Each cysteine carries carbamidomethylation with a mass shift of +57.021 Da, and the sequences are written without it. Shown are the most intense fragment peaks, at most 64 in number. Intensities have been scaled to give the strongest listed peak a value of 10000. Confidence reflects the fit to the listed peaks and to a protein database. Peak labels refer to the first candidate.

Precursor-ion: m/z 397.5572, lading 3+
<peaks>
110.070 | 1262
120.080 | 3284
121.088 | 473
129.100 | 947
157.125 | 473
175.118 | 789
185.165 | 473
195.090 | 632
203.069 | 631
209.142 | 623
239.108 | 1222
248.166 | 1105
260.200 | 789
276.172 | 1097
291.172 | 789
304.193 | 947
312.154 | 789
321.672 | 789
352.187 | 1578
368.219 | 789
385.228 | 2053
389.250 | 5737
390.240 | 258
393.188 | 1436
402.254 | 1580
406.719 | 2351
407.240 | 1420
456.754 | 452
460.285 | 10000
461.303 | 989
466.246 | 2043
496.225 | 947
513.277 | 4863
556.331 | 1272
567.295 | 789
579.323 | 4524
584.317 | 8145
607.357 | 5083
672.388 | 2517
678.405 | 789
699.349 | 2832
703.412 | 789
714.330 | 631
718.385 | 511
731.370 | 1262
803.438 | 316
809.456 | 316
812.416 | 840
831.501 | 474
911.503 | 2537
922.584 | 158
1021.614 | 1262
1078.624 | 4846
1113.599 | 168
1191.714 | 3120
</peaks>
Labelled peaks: 175.118 (y1 +R); 276.172 (y2 +T); 389.250 (y3 +L); 460.285 (y4 +A); 607.357 (y5 +F); 304.193 (y5++); 678.405 (y6 +A); 385.228 (b3 +RID); 513.277 (b4 +Q); 584.317 (b5 +A); 731.370 (b6 +F); 567.295 (b5-NH3); 714.330 (b6-NH3); 393.188 (b7-NH3++); 120.080 (F immonium)
Call: RIDQAFALTR
Posterior probability: 0.99
Mods: none
Precursor mass error: -5.9 ppm
Cleavages seen: 7 of 9
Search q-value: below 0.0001
Precursor neutral mass: 1189.650 Da

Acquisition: The sample was digested using trypsin.